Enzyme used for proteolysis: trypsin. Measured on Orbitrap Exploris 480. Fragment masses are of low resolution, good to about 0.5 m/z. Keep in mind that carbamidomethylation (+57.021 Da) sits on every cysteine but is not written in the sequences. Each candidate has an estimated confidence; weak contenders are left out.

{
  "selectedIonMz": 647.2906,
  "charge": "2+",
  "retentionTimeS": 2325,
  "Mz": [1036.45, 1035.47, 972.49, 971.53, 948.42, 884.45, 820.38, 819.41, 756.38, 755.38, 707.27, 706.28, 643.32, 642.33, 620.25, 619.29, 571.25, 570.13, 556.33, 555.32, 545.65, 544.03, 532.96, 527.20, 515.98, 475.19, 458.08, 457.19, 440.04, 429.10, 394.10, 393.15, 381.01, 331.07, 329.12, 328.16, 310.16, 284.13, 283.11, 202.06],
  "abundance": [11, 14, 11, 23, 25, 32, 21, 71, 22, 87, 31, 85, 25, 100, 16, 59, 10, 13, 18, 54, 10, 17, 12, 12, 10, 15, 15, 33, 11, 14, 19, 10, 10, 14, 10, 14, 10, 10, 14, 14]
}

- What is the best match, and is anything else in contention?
  * GSNSEISPEAM(+15.99)R (near certain)

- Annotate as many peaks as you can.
    328.16 b4-18
  393.15 y3
  457.19 b5-18
  475.19 b5
  619.29 y5
  620.25 y5 iso1
  706.28 y6
  707.27 y6 iso1
  819.41 y7
  820.38 y7 iso1
  948.42 y8
  1035.47 y9
  1036.45 y9 iso1